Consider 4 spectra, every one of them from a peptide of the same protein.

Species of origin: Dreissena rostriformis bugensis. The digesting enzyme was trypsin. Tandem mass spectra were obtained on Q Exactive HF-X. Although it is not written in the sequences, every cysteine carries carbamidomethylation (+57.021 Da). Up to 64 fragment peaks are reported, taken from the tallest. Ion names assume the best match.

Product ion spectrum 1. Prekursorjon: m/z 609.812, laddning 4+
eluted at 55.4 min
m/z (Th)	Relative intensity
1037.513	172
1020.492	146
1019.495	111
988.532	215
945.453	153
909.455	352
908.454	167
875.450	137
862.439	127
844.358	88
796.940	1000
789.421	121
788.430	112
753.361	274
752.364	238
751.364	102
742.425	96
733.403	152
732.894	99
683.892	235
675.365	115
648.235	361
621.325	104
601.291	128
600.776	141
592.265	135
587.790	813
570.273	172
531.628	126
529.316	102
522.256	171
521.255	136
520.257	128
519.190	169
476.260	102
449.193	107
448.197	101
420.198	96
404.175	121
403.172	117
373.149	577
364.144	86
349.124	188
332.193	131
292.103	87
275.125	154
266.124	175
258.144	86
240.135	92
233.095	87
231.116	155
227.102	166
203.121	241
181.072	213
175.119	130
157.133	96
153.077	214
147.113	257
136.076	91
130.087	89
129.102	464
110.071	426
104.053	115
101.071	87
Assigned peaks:
147.113	y1
529.316	y4
683.892	y12^2+
796.940	y14^2+
531.628	y14^3+
275.125	b2
519.190	b4
648.235	b5
373.149	b6^2+
844.358	b7
592.265	b10^2+
129.102	y1-18
130.087	y1-17
788.430	y14-17^2+
364.144	b6-18^2+
945.453	b17-18^2+
110.071	immonium H
What it could be: {"HHEDEPVPEIRPISAAEERPK": "99%"}

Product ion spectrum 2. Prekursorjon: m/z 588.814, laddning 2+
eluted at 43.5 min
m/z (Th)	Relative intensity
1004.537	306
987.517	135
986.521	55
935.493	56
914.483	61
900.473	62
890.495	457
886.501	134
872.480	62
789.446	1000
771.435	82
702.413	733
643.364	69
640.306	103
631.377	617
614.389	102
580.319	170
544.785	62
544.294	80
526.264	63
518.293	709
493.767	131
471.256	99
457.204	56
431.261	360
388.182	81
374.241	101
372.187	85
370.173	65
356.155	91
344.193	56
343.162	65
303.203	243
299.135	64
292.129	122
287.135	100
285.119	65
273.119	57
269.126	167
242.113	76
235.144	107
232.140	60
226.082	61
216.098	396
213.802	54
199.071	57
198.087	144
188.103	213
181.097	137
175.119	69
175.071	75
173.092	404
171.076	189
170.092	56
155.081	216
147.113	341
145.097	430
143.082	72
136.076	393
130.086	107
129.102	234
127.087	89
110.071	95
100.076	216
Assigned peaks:
147.113	y1
303.203	y3
374.241	y4
431.261	y5
518.293	y6
631.377	y7
702.413	y8
789.446	y9
890.495	y10
1004.537	y11
173.092	b2
287.135	b3
388.182	b4
129.102	y1-18
130.086	y1-17
771.435	y9-18
872.480	y10-18
986.521	y11-18
987.517	y11-17
493.767	y11-18^2+
544.294	y12-18^2+
544.785	y12-17^2+
155.081	b2-18
269.126	b3-18
370.173	b4-18
457.204	b5-18
145.097	a2
188.103	int. TN-28
198.087	int. TN-18
216.098	int. TN
273.119	int. SGAG
What it could be: {"ATNTSALSGAGVK": "99%"}

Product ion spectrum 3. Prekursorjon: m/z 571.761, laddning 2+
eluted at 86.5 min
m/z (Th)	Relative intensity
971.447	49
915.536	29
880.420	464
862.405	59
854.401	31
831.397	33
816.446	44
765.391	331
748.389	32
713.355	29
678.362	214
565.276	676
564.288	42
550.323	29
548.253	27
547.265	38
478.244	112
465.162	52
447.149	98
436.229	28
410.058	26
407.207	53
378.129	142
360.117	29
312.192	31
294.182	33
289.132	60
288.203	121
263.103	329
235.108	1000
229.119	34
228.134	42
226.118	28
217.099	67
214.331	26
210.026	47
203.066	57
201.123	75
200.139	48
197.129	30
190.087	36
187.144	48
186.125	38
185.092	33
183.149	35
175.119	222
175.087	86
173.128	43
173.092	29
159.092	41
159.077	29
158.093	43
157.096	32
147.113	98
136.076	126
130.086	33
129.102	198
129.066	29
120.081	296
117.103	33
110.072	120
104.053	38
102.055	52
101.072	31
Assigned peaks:
175.119	y1
407.207	y3
478.244	y4
565.276	y5
678.362	y6
765.391	y7
880.420	y8
263.103	b2
378.129	b3
465.162	b4
158.093	y1-17
289.132	y2-17
547.265	y5-18
548.253	y5-17
862.405	y8-18
360.117	b3-18
447.149	b4-18
235.108	a2
159.077	int. SA
173.092	int. AT
173.128	int. SI-28
201.123	int. SI
203.066	int. DS
104.053	immonium M
120.081	immonium F
What it could be: {"DFDSISATMR": "99%"}

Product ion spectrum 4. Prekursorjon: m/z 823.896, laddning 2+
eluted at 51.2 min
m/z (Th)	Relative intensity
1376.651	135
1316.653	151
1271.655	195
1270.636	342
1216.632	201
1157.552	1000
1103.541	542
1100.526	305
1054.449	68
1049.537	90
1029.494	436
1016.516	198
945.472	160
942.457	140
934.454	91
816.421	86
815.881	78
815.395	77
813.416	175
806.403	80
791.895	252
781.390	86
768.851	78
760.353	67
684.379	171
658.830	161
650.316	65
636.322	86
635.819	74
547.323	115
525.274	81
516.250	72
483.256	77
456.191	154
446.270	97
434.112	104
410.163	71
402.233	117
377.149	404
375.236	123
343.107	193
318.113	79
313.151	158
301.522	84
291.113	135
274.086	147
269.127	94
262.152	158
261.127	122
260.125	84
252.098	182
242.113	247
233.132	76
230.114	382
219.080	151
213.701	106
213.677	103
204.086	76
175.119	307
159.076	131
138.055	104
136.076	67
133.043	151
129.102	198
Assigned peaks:
175.119	y1
262.152	y2
375.236	y3
446.270	y4
547.323	y5
684.379	y6
813.416	y7
942.457	y8
1029.494	y9
1100.526	y10
1157.552	y11
1270.636	y12
635.819	y12^2+
159.076	b2
230.114	b3
377.149	b4
313.151	b4-64
483.256	b6-64
791.895	precursor-64^2+
219.080	int. AM(+15.99)
233.132	int. M(+15.99)L-28
261.127	int. M(+15.99)L
636.322	y12^2+ 13C
What it could be: {"SAAM(+15.99)LGASEEHTALSR": "99%"}

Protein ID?
Sorting nexin-2 (DPMN_100729, A0A9D4LGF3, Dreissena polymorpha).

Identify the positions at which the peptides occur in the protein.
HHEDEPVPEIRPISAAEERPK (83-103), ATNTSALSGAGVK (270-282), SAAMLGASEEHTALSR (347-362), DFDSISATMR (463-472).

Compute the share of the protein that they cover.
covered=60; length=519 residues; coverage=12%